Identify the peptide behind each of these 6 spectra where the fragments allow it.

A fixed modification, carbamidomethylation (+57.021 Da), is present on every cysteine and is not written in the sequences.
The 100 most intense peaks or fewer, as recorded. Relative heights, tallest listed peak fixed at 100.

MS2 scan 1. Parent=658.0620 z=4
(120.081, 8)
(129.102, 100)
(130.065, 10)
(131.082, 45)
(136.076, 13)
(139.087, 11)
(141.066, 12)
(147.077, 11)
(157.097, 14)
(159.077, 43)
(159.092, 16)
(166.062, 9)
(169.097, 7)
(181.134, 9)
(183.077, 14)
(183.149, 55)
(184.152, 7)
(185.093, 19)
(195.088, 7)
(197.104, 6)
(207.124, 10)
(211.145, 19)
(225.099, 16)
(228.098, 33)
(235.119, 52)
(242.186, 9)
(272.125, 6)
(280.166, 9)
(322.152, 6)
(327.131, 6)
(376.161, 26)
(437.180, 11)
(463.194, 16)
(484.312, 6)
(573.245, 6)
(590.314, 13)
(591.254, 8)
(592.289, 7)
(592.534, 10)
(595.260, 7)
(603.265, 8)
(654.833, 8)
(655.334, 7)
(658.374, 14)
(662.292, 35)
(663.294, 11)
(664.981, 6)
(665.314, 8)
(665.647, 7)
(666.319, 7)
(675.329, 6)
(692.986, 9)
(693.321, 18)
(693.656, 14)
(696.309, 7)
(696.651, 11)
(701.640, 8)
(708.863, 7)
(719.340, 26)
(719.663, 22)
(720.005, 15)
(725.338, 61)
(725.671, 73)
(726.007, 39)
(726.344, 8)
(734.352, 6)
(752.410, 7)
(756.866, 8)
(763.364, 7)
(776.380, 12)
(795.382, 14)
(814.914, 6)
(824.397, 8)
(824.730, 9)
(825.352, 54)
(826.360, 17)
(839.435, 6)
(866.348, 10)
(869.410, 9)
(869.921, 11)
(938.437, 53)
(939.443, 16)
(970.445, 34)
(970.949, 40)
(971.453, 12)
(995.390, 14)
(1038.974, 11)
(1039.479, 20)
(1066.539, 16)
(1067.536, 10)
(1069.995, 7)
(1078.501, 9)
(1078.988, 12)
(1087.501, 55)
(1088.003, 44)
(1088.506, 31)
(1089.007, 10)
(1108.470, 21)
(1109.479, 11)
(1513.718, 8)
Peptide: ASSPIPHSDWNEELKLYAQSHGY (prob. 99%)
Elemental formula: C118H169N31O38; Intensity explained: 72%; Bond coverage: 16 of 22
Peak identities: a2+ (131.08), imm Y (136.08), b2-H2O+ (141.07), internal SP-CO (157.10), b2+ (159.08), imm W (159.09), internal PI-CO (183.15), internal PI-CO 13C (184.15), internal SP (185.09), internal HG (195.09), internal HS-CO (197.10), internal PH-CO (207.12), internal PI (211.15), internal HS (225.10), b3-H2O+ (228.10), internal PH (235.12), internal LK (242.19), internal SSP (272.13), internal PHS (322.15), y3+ (376.16), internal PHSD (437.18), y4+ (463.19), internal ELKL (484.31), y5-H2O+ (573.25), y10++ (590.31), y5+ (591.25), y11++ (654.83), y11++ 13C (655.33), y6+ (662.29), y6+ 13C (663.29), y17+++ (692.99), y17+++ 13C (693.32), y17+++ 13C2 (693.66), y18+++ (725.34), y18+++ 13C (725.67), y18+++ 13C2 (726.01), y18+++ 13C3 (726.34), y13++ (776.38), y20+++ (795.38), y21+++ (824.40), y21+++ 13C (824.73), y7+ (825.35), y7+ 13C (826.36), y14++ (869.41), y8+ (938.44), y8+ 13C (939.44), y16++ (970.45), y16++ 13C (970.95), y16++ 13C2 (971.45), y17++ (1038.97), y17++ 13C (1039.48), y9+ (1066.54), y9+ 13C (1067.54), b10+ (1078.50), y18-NH3++ (1078.99), y18++ (1087.50), y18++ 13C (1088.00), y18++ 13C2 (1088.51), y18++ 13C3 (1089.01)

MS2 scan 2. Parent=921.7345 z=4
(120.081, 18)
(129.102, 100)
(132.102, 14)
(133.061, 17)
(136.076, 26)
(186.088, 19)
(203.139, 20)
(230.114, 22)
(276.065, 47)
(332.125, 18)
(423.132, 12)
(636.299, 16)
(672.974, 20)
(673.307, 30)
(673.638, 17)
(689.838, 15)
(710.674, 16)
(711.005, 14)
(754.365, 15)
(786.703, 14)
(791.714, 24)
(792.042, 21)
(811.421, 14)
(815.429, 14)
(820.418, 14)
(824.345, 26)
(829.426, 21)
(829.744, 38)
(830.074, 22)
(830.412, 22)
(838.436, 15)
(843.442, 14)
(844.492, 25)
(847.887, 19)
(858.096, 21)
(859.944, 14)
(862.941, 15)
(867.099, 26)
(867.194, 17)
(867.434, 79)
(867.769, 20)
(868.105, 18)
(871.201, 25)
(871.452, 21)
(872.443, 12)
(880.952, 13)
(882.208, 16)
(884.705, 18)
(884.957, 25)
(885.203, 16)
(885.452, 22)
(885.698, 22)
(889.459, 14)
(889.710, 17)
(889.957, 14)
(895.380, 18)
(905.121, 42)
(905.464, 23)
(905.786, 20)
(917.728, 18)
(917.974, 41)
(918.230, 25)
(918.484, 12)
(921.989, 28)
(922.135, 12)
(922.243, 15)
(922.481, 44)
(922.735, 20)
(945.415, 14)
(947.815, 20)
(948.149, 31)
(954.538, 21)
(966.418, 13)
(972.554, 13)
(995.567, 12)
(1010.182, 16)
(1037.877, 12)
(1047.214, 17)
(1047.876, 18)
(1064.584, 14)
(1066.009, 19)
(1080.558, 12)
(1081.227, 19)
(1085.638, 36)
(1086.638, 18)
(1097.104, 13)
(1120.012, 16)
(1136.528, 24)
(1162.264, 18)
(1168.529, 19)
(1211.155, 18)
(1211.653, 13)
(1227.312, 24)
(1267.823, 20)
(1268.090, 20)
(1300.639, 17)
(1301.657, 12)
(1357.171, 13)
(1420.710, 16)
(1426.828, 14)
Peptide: DCFCKIAAGIKNNSN[Deamidated]GHQLKDLILQKGITQNAL (prob. 70%) or DCFCKIAAGIKNN[Deamidated]SNGHQLKDLILQKGITQNAL (prob. 10%) or DCFCKIAAGIKNNSNGHQLKDLILQKGITQNAL via the M+1 peak (prob. 10%)
Peak identities under the best match: imm F (120.08), y1+ (132.10), y2+ (203.14), b2+ (276.07), b3+ (423.13), b18+++ (672.97), b18+++ 13C (673.31), b18+++ 13C2 (673.64), b12++ (689.84), b19+++ (710.67), b19+++ 13C (711.01), b21+++ (791.71), b21+++ 13C (792.04), b6+ (824.35), y8+ (844.49), b15++ (847.89), b23+++ (867.10), b7+ (895.38), y9-H2O+ (954.54), b8+ (966.42), y9+ (972.55), y18++ (995.57), b29+++ (1080.56), y10+ (1085.64), y10+ 13C (1086.64), b10+ (1136.53), b25++ (1420.71), y13+ (1426.83)

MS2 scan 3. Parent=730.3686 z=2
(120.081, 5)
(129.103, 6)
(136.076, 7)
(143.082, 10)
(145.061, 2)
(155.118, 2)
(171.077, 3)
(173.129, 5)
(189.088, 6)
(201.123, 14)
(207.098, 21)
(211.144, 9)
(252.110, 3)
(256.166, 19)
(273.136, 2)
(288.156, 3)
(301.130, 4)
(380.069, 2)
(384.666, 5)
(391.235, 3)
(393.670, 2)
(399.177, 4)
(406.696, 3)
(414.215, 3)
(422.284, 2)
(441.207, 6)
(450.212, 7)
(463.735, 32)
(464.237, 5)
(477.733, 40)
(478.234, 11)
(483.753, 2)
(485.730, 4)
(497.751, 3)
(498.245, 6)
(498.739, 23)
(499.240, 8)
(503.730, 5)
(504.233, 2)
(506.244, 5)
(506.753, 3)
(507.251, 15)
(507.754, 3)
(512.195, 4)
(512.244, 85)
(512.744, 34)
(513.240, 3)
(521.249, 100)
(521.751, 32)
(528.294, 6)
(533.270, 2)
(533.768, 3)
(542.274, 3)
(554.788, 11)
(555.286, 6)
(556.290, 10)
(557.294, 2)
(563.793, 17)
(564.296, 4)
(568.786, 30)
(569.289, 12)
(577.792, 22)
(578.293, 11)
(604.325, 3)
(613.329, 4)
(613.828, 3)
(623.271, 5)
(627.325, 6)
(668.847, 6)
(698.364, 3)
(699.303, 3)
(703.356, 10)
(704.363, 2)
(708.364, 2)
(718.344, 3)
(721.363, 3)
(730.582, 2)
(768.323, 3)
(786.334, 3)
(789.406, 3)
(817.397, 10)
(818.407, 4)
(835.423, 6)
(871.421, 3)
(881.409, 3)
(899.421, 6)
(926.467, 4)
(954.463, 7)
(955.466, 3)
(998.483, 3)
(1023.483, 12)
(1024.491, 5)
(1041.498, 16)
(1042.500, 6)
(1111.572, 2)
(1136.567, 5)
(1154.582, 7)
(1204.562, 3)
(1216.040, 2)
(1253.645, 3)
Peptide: AALYHFNHSLVTS (prob. 99%)
Elemental formula: C67H98N18O19; Intensity explained: 68%; Bond coverage: 9 of 12
Peak identities: imm F (120.08), imm Y (136.08), b2+ (143.08), internal SL-CO (173.13), y2-H2O+ (189.09), internal SL (201.12), y2+ (207.10), internal NH (252.11), b3+ (256.17), internal YH-CO (273.14), y3-H2O+ (288.16), internal YH (301.13), internal HFN (399.18), internal LYH (414.22), b8++ (477.73), b8++ 13C (478.23), b9-H2O++ (512.24), b9-H2O++ 13C (512.74), b9++ (521.25), b9++ 13C (521.75), a5+ (528.29), b5+ (556.29), b5+ 13C (557.29), b10-H2O++ (568.79), b10-H2O++ 13C (569.29), b10++ (577.79), b10++ 13C (578.29), b11++ (627.33), b12-H2O++ (668.85), b6+ (703.36), b6+ 13C (704.36), precursor-H2O++ (721.36), a7+ (789.41), b7+ (817.40), b7+ 13C (818.41), a8+ (926.47), b8+ (954.46), b8+ 13C (955.47), b9-H2O+ (1023.48), b9-H2O+ 13C (1024.49), b9+ (1041.50), b9+ 13C (1042.50), b10-H2O+ (1136.57), b10+ (1154.58), b11+ (1253.65)

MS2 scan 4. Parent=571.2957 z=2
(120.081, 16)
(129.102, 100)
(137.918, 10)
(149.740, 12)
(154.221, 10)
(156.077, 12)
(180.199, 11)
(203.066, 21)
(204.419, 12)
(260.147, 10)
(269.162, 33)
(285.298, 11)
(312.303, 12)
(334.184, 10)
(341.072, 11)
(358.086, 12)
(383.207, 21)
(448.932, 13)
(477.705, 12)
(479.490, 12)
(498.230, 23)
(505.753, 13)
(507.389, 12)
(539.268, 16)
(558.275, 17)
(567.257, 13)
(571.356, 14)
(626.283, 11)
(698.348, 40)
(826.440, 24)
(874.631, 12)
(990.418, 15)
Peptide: DSLKSLN[Deamidated]NHL (prob. 85%) or DSLKSLNN[Deamidated]HL (prob. 10%)
Elemental formula: C48H80N14O18; Intensity explained: 30%; Bond coverage: 7 of 9
Peak identities under the best match: b2+ (203.07), y2+ (269.16), y3+ (383.21), y4+ (498.23), b9++ (505.75), y6+ (698.35), y7+ (826.44)

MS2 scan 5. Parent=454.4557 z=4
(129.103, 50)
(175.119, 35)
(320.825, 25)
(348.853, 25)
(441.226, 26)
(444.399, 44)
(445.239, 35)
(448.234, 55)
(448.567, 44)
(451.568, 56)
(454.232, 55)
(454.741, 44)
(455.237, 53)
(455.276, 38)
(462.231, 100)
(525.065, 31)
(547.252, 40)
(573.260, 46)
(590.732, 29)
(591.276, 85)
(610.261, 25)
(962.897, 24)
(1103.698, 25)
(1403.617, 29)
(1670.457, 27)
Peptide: KM[Oxidation]SETERQSMESERA (prob. 50%) or KMSETERQSM[Oxidation]ESERA (prob. 5%)
Peak identities under the best match: y4+ (462.23), b9++ (547.25), y5-H2O+ (573.26), y5+ (591.28)

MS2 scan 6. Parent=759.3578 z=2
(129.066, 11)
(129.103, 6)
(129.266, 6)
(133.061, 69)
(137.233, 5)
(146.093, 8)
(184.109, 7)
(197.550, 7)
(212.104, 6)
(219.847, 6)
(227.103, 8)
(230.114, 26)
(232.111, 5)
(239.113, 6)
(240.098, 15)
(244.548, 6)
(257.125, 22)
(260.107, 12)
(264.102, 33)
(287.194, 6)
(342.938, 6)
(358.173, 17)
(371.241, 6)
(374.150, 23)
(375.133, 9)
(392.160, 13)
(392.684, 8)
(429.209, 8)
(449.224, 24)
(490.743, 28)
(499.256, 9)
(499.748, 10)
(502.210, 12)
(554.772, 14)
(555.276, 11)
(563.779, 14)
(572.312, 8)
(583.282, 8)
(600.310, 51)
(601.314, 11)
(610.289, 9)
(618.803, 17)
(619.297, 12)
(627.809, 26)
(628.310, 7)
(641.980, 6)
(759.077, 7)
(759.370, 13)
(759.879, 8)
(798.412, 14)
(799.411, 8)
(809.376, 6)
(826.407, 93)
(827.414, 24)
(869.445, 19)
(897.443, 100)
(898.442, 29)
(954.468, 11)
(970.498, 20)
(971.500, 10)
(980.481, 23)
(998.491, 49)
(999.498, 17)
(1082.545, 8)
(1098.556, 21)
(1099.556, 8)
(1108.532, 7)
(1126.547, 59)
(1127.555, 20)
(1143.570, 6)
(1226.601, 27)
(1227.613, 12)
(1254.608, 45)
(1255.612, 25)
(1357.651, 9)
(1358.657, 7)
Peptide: LTRDNPEATQQMN (prob. 99%)
Elemental formula: C60H100N20O24S; Intensity explained: 82%; Bond coverage: 8 of 12
Peak identities: y1+ (133.06), internal NP-CO (184.11), internal NP (212.10), internal PE (227.10), internal TQ (230.11), internal QM-CO (232.11), internal QQ (257.13), internal QM (260.11), y2+ (264.10), internal TQQ (358.17), b3+ (371.24), y3-H2O+ (374.15), y3-NH3+ (375.13), y3+ (392.16), internal ATQQ (429.21), b8++ (449.22), b9-H2O++ (490.74), b9++ (499.75), y4-H2O+ (502.21), b10-H2O++ (554.77), b10-H2O++ 13C (555.28), b10++ (563.78), a5+ (572.31), b5-NH3+ (583.28), b5+ (600.31), b5+ 13C (601.31), b11-H2O++ (618.80), b11++ (627.81), b11++ 13C (628.31), a7+ (798.41), a7+ 13C (799.41), b7-NH3+ (809.38), b7+ (826.41), b7+ 13C (827.41), a8+ (869.45), b8+ (897.44), b8+ 13C (898.44), a9+ (970.50), a9+ 13C (971.50), b9-H2O+ (980.48), b9+ (998.49), b9+ 13C (999.50), a10+ (1098.56), a10+ 13C (1099.56), b10-H2O+ (1108.53), b10+ (1126.55), b10+ 13C (1127.56), b11+ (1254.61), b11+ 13C (1255.61)

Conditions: The enzyme used for digestion was Asp-N. Instrument used: Orbitrap Exploris 480. Fragmentation used: HCD.